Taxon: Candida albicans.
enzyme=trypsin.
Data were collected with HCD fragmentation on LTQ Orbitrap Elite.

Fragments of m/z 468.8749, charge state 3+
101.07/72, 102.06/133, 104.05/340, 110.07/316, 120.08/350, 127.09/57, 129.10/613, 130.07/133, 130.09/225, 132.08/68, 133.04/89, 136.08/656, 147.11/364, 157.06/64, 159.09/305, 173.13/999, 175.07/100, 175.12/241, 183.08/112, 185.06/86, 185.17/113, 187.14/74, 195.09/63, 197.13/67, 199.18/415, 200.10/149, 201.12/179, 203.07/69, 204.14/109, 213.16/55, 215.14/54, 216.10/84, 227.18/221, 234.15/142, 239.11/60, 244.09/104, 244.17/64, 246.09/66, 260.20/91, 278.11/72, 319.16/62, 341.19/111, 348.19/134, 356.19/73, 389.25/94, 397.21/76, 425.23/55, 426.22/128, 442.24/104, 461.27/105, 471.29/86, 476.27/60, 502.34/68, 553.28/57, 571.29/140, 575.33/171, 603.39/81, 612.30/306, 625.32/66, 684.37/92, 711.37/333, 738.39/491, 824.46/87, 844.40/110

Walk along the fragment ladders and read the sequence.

Precursor m/z 468.8749, charge 3+, neutral mass 1403.603 Da.

y ladder from the C-terminus, baseline water + proton = 19.018:
y1 147.11: +128.09 = K
y2 204.14: +57.03 = G
y3 341.19: +137.05 = H
y4 442.24: +101.05 = T
y5 571.29: +129.05 = E
y6 684.37: +113.08 = L/I
y7 844.40: +160.03 = C(+57.02)
The whole peptide (MH+) lies 560.21 above the last y ion, matching a stretch that the mass alone does not identify

These singly charged ions give only part of the sequence: {560.21}C[Carbamidomethyl]LETHGK. Mass does not tell L from I, so L stands for either.

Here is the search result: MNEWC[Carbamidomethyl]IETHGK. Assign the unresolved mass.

- MNEW: calculated 560.205, observed 560.21
Its calculated mass is 1403.596 Da, and the precursor gives 1403.603.

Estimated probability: 0.99
Fragment ions: 102.06 (immonium E), 104.05 (immonium M), 110.07 (immonium H), 129.10 (y1-H2O), 130.09 (y1-NH3), 133.04 (immonium C(cam)), 147.11 (y1), 159.09 (immonium W), 204.14 (y2), 246.09 (b2), 341.19 (y3), 442.24 (y4), 553.28 (y5-H2O), 571.29 (y5), 684.37 (y6), 844.40 (y7)